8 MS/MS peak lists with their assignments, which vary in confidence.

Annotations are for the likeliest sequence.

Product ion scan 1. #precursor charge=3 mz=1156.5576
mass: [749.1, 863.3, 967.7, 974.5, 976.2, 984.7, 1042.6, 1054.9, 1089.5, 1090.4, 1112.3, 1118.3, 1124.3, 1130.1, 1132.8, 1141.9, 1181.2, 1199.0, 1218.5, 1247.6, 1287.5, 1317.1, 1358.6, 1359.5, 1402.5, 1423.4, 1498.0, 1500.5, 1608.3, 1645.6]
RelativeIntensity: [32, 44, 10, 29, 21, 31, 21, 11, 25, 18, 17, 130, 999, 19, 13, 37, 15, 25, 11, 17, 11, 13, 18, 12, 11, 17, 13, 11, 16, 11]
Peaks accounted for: none
Interpretation: unidentified
Precursor neutral mass: 3466.651 Da

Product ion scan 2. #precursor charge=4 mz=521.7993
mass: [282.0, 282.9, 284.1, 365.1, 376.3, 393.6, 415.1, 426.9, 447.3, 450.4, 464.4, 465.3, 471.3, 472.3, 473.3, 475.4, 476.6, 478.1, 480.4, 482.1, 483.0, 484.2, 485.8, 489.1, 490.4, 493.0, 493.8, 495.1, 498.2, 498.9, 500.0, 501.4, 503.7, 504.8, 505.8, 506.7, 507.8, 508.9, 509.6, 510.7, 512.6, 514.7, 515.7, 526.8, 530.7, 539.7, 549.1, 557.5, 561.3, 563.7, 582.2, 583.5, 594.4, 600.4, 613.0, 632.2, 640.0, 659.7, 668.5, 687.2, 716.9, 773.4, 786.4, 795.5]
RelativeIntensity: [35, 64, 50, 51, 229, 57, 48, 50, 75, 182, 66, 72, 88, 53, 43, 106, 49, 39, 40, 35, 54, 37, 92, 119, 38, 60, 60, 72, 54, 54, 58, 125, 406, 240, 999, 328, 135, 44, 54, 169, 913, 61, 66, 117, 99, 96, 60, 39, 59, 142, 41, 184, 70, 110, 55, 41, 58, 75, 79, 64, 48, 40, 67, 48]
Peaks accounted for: y1 376.3, y6-H3PO4(2+) 450.4, y5-H3PO4 786.4
Interpretation: [TMT6plex]-K[TMT6plex]C[Carbamidomethyl]NIIITT[Phospho]PEK[TMT6plex]
Estimated probability: 55%
Not ruled out: [TMT6plex]-K[TMT6plex]C[Carbamidomethyl]NIIIT[Phospho]TPEK[TMT6plex] - 15%
Too few site-determining ions to place the modification firmly.
Precursor neutral mass: 2083.168 Da

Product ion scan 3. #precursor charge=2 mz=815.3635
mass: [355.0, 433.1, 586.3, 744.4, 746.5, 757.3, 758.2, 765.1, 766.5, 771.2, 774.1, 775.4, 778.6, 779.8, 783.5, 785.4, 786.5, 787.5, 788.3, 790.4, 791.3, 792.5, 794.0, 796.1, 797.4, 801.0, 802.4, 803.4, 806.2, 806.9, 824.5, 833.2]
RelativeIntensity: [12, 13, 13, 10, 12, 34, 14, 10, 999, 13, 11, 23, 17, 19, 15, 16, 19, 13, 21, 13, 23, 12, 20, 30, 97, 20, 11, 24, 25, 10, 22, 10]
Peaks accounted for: none
Interpretation: no peptide assigned
Precursor neutral mass: 1628.712 Da

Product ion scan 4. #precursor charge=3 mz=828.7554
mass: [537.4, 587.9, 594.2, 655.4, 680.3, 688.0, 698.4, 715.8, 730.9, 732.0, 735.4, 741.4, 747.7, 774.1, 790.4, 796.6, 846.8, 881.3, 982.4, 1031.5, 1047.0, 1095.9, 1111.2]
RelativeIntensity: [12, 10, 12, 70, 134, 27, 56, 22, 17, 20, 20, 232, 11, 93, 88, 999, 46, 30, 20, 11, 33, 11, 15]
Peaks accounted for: b12-H3PO4(3+) 655.4, b6(2+) 680.3, b12(3+) 688.0, b7(2+) 715.8, b14-H3PO4(3+) 741.4, b14(3+) 774.1, precursor-H3PO4(3+) 796.6, b9(2+) 846.8, b10-H3PO4(2+) 881.3, b13-H3PO4(2+) 1047.0
Interpretation: [TMT6plex]-K[TMT6plex]K[TMT6plex]ELGDAYVS[Phospho]SDEEF
Estimated probability: 50%
Not ruled out: [TMT6plex]-K[TMT6plex]K[TMT6plex]ELGDAYVSS[Phospho]DEEF - 45%
Too few site-determining ions to place the modification firmly.
Precursor neutral mass: 2483.244 Da

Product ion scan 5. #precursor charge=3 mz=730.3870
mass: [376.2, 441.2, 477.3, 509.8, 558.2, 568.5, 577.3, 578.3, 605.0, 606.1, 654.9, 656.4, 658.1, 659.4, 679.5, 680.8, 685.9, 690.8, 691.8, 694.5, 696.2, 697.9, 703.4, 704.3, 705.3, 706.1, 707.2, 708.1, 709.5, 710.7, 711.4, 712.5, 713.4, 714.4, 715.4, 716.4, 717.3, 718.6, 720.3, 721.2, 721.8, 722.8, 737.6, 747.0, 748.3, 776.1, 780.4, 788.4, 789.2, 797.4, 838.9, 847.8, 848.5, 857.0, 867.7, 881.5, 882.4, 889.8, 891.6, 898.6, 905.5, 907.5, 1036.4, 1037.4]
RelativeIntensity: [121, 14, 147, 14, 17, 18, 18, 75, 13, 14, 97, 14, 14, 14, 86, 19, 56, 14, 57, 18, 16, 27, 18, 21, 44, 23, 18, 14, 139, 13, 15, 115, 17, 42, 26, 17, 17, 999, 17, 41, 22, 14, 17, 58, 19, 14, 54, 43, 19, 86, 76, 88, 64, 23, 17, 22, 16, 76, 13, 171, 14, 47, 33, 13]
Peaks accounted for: y1 376.2, y2 477.3, y3 578.3, b10(2+) 654.9, y4 679.5, b11(2+) 705.3, b12-H2O(2+) 747.0, y5 780.4, b13-H2O(2+) 797.4, b14-H2O(2+) 847.8, b14(2+) 857.0, y6 881.5, b15-H2O(2+) 898.6, b7 1036.4, b7 M+1 1037.4
Interpretation: [TMT6plex]-QSIS[Phospho]PTLSNATTTTTK[TMT6plex]
Estimated probability: 85%
Not ruled out: [TMT6plex]-QSISPT[Phospho]LSNATTTTTK[TMT6plex] - 5%
Too few site-determining ions to place the modification firmly.
Modifications: a TMT 6/10/11-plex tag on the N-terminus, phosphorylation on S4 and a TMT 6/10/11-plex tag on K16 | Theoretical neutral mass: 2188.1394 Da | Mass error: -0.1 ppm | Explained intensity: 32% | Precursor neutral mass: 2188.139 Da

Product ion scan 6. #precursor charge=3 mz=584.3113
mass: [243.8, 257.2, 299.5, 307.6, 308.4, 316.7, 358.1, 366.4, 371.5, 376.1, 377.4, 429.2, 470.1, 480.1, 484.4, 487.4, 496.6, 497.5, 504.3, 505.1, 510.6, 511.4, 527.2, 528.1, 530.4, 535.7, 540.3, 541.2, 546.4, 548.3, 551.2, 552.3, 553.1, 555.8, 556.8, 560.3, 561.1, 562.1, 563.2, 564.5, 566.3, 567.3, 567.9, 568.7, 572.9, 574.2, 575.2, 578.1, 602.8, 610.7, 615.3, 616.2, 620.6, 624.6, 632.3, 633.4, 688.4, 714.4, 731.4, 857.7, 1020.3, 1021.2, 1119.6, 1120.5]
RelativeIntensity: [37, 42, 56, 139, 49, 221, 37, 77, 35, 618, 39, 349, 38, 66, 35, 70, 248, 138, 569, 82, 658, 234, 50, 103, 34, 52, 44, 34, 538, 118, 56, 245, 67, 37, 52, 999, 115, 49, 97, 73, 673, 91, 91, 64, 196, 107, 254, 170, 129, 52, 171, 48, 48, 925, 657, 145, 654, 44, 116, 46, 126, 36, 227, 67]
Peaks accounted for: y3(2+) 316.7, y1 376.1, b5(2+) 429.2, b2 480.1, y2 504.3, b6(2+) 510.6, b7(2+) 560.3, y3-NH3 or b8-H2O(2+) 615.3, b8(2+) 624.6, y3 632.3, y3 M+1 633.4, b9(2+) 688.4, y4 731.4, b6 1020.3, b6 M+1 1021.2, b7 1119.6, b7 M+1 1120.5
Interpretation: [TMT6plex]-HLDM[Oxidation]DYVQQK[TMT6plex]
Estimated probability: 90%
Modifications: a TMT 6/10/11-plex tag on the N-terminus, oxidation on M4 and a TMT 6/10/11-plex tag on K10 | Theoretical neutral mass: 1749.9126 Da | Mass error: -0.3 ppm | Explained intensity: 56% | Precursor neutral mass: 1749.912 Da

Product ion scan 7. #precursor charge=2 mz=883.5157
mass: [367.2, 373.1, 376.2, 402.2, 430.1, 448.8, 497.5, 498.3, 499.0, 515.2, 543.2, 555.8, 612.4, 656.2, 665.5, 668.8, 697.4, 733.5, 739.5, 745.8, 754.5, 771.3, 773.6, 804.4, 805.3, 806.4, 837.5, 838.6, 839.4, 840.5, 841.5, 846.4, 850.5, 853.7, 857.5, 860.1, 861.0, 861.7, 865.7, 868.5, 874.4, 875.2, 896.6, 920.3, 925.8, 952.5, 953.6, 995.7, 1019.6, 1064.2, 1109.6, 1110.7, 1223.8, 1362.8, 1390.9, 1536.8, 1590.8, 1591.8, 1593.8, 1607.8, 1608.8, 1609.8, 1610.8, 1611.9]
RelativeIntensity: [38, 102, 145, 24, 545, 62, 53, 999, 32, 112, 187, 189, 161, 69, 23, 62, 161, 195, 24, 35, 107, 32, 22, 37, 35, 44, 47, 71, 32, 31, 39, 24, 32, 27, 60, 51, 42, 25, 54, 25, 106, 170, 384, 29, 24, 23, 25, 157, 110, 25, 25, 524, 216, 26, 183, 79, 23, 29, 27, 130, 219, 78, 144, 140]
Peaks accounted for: none
Interpretation: unidentified
Precursor neutral mass: 1765.017 Da

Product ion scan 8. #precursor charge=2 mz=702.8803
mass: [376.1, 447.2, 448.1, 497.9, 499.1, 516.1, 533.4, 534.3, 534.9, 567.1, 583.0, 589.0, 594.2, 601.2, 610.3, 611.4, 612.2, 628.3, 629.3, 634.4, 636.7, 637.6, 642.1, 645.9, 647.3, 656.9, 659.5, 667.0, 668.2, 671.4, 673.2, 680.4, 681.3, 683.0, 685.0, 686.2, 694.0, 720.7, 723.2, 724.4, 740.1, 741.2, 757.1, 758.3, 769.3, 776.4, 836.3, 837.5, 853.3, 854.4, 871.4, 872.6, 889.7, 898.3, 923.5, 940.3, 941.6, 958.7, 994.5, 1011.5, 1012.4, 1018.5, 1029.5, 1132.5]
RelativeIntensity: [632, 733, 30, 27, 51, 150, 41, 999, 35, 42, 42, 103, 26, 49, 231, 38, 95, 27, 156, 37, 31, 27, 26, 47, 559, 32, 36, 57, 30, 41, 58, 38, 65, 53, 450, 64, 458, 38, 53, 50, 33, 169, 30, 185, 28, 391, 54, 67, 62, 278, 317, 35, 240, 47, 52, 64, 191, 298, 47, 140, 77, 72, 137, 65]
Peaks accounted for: y1 376.1, y3 534.3, a3 601.2, b3-NH3 612.2, b3 629.3, y4 647.3, precursor-H2O(2+) 694.0, b4-NH3 741.2, b4 758.3, y5 776.4, b5-H2O 853.3, b5-NH3 854.4, b5 871.4, y7 994.5, b7-H2O 1011.5, b7-H2O M+1 1012.4, b7 1029.5
Interpretation: [TMT6plex]-T[Phospho]FAEITGK[TMT6plex]
Estimated probability: 95%
Modifications: a TMT 6/10/11-plex tag on the N-terminus, phosphorylation on T1 and a TMT 6/10/11-plex tag on K8 | Theoretical neutral mass: 1403.7467 Da | Mass error: -0.5 ppm | Explained intensity: 54% | Precursor neutral mass: 1403.746 Da

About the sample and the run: Organism: Saccharomyces cerevisiae. Reduction (TCEP), alkylation (iodoacetamide), chloroform-methanol cleanup, trypsin digestion, Sep-Pak desalting, TMT 2-plex labelling, basic-pH C18 fractionation into super-fractions, nano-LC C18 on Orbitrap Fusion/Lumos with CID MS2 ion trap and SPS-HCD MS3 (multinotch). Fragment masses are of low resolution, good to about 0.5 m/z.